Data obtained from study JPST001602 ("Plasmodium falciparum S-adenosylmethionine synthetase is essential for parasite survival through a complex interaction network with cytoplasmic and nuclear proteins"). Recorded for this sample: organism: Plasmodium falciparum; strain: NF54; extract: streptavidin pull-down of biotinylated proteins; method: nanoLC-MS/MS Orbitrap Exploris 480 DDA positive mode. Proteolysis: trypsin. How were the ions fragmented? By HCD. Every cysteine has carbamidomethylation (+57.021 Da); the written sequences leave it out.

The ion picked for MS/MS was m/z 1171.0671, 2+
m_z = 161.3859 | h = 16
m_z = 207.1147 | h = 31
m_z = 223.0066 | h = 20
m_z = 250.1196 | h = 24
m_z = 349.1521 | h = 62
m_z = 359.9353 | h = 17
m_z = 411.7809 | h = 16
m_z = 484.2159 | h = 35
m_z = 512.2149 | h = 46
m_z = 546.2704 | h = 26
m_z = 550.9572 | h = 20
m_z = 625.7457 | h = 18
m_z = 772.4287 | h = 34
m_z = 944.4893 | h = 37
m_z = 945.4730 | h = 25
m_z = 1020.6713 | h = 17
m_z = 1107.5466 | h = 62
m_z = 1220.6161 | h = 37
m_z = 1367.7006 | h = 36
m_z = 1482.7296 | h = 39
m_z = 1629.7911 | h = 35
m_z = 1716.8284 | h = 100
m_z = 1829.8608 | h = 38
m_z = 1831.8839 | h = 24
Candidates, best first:
  SFNYISFDFIYGDLLQNER - 99%
Mods: none | Monoisotopic mass: 2340.1063 Da | Error: +5.7 ppm | Matched intensity: 62% | Measured neutral mass: 2340.120 Da
Peak annotations:
m_z = 161.3859 | h = 16 | annotation = none
m_z = 207.1147 | h = 31 | annotation = a2
m_z = 223.0066 | h = 20 | annotation = none
m_z = 250.1196 | h = 24 | annotation = none
m_z = 349.1521 | h = 62 | annotation = b3
m_z = 359.9353 | h = 17 | annotation = none
m_z = 411.7809 | h = 16 | annotation = none
m_z = 484.2159 | h = 35 | annotation = none
m_z = 512.2149 | h = 46 | annotation = b4
m_z = 546.2704 | h = 26 | annotation = y4
m_z = 550.9572 | h = 20 | annotation = none
m_z = 625.7457 | h = 18 | annotation = none
m_z = 772.4287 | h = 34 | annotation = y6
m_z = 944.4893 | h = 37 | annotation = y8
m_z = 945.4730 | h = 25 | annotation = none
m_z = 1020.6713 | h = 17 | annotation = none
m_z = 1107.5466 | h = 62 | annotation = y9
m_z = 1220.6161 | h = 37 | annotation = none
m_z = 1367.7006 | h = 36 | annotation = y11
m_z = 1482.7296 | h = 39 | annotation = y12
m_z = 1629.7911 | h = 35 | annotation = y13
m_z = 1716.8284 | h = 100 | annotation = y14
m_z = 1829.8608 | h = 38 | annotation = none
m_z = 1831.8839 | h = 24 | annotation = none